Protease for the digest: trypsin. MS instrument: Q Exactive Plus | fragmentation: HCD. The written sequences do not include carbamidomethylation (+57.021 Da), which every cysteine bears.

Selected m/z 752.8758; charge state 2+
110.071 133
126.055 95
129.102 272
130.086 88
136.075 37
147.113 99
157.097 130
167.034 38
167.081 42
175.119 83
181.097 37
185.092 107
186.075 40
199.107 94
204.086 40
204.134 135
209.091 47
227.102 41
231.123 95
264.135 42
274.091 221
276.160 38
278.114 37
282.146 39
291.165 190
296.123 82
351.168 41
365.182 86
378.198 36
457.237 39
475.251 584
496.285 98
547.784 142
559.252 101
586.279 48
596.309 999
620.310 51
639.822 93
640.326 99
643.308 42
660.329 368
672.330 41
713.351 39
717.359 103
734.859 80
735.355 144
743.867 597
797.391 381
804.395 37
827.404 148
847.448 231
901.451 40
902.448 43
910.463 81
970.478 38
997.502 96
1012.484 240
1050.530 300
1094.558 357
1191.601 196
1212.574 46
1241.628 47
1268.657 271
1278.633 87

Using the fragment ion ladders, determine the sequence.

Charge 2+ and m/z 752.8758 put the neutral mass of the precursor at 1503.737 Da.

y ions in order from the C-terminus, measured from water plus a proton (19.018):
y1 147.113: +128.095 = K
y2 204.134: +57.021 = G
y3 291.165: +87.031 = S
y4 378.198: +87.033 = S
y5 475.251: +97.053 = P
y7 660.329: +185.078 = a gap consistent with A + N, or G + Q
y8 797.391: +137.062 = H
y9 910.463: +113.072 = L/I
y10 997.502: +87.039 = S
y11 1094.558: +97.056 = P
y12 1191.601: +97.043 = P
y13 1278.633: +87.032 = S
Step from the last y ion to MH+: 226.11 = a gap consistent with E + P

b ions, from the N-terminus, starting at a proton (1.007):
b2 227.102: +226.095 = a gap consistent with E + P
b 902.448: +675.346 = residues left unassigned

Between the cleavages of b 902.448 and y 660.329, by the precursor mass: 57.03 = G
Between the cleavages of b 902.448 and y 475.251, by the precursor mass: 128.05 = Q

From these steps alone: {226.095}SPPSLHGQPSSGK. L stands for leucine or isoleucine, which have the same mass.

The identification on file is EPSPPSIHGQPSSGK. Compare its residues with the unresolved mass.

EP weighs 226.095, for the gap of 226.095.
Total: 1503.732 Da calculated, 1503.737 Da from the precursor.

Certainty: 0.99
Fragment ions:
mz,ion
147.113,y1+
204.134,y2+
291.165,y3+
378.198,y4+
475.251,y5+
660.329,y7+
797.391,y8+
910.463,y9+
997.502,y10+
1094.558,y11+
547.784,y11++
1191.601,y12+
596.309,y12++
1278.633,y13+
639.822,y13++
227.102,b2+
902.448,b9+
129.102,y1-H2O+
130.086,y1-NH3+
457.237,y5-H2O+
586.279,y6-NH3+
643.308,y7-NH3+
209.091,b2-H2O+
296.123,b3-H2O+
827.404,b8-H2O+
1012.484,b10-H2O+
199.107,a2+
743.867,parent-H2O++
157.097,int. PS-CO
167.081,int. PS-H2O
185.092,int. PS
264.135,int. PSP-H2O
282.146,int. PSP
620.310,int. PSIHGQ
110.071,immonium H
640.326,y13++ isotope